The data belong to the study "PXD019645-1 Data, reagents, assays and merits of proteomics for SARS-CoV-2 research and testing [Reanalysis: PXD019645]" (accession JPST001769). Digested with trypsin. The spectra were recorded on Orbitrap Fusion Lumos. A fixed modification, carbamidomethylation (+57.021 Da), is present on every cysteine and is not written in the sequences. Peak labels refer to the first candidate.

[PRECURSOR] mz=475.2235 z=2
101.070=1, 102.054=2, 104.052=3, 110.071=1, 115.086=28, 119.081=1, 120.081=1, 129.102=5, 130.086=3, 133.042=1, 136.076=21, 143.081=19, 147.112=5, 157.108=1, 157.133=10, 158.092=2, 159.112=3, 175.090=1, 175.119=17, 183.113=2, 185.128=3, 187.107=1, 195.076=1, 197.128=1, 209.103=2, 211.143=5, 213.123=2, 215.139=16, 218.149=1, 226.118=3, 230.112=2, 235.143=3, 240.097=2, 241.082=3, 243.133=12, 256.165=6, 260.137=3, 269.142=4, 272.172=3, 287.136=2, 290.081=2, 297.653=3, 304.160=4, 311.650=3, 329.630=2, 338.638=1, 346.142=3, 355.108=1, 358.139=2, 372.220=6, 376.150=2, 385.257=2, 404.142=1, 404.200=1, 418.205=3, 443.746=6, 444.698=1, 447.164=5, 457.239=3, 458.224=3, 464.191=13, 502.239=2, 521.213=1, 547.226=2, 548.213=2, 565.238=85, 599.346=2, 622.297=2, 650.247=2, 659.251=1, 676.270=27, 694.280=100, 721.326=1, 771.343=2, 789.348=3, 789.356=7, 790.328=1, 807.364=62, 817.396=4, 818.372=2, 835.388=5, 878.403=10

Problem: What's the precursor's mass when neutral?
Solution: Taking the proton mass 1.00728 off the m/z and then multiplying by 2 gives 948.432 Da.

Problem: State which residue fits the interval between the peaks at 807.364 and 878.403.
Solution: Spacing 71.039 -> alanine (A), residue mass 71.037.

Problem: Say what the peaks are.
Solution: y1 at 175.12, y2 at 304.16, y3 at 464.19, y4 at 565.24, y5 at 694.28, y6 at 807.36, y7 at 878.40, b2 at 143.08, b3 at 256.17, y1-H2O at 157.11, y1-NH3 at 158.09, y2-NH3 at 287.14, y3-NH3 at 447.16, y4-H2O at 547.23, y4-NH3 at 548.21, y5-H2O at 676.27, y5-H2O 2+ at 338.64, y6-H2O at 789.36, a2 at 115.09, internal AL-CO at 157.13, internal AL at 185.13, internal LE-CO at 215.14, internal LE at 243.13, internal CE at 290.08, imm(E) at 102.05, imm(C(cam)) at 133.04

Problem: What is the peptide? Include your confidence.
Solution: AALETCER
Certainty: very strong, 99%
Also possible: none

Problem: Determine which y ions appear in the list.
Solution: y1, y2, y3, y4, y5, y6 and y7.

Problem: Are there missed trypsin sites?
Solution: No, none.

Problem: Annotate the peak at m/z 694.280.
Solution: For m/z 694.280, the assignment is y5: the last 5 residues (ETCER), charge 1+.